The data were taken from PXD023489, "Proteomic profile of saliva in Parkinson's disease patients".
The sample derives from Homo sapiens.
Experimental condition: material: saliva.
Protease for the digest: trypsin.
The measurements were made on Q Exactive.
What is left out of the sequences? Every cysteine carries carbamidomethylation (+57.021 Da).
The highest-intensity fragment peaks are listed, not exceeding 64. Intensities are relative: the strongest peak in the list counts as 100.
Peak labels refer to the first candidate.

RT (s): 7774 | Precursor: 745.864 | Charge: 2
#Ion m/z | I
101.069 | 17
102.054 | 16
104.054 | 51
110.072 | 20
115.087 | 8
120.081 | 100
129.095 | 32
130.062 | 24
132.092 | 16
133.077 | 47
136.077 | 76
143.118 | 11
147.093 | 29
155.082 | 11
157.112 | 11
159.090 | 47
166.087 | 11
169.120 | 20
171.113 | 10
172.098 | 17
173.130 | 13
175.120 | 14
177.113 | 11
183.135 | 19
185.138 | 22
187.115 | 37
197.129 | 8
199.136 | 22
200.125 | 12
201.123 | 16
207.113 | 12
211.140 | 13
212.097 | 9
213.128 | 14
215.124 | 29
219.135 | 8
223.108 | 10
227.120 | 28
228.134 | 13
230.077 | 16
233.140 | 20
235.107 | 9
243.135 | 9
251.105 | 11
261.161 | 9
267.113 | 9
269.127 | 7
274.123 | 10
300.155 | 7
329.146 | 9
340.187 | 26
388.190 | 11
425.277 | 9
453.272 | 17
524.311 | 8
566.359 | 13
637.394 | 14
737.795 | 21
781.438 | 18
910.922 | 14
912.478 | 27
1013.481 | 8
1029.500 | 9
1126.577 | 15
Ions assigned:
| m/z | ion |
|---|---|
| 251.105 | y2 |
| 340.187 | b3 |
| 453.272 | b4 |
| 566.359 | b5 |
| 637.394 | b6 |
| 781.438 | b8 |
| 912.478 | b9 |
| 1126.577 | b11 |
| 102.054 | y1-H2O |
| 425.277 | a4 |
| 104.054 | immonium M |
Likeliest peptide: IPELLASGMVDNMT
Assignment confidence: 0.99
Not ruled out: nothing close
Chemical formula: C63H107N15O22S2 | Calculated mass: 1489.7157 Da | Matched intensity: 18% | Bond coverage: 8 of 13 | Protein: Leukocyte elastase inhibitor (SERPINB1, P30740) | Precursor neutral mass: 1489.713 Da | Termini: one end was not made by the enzyme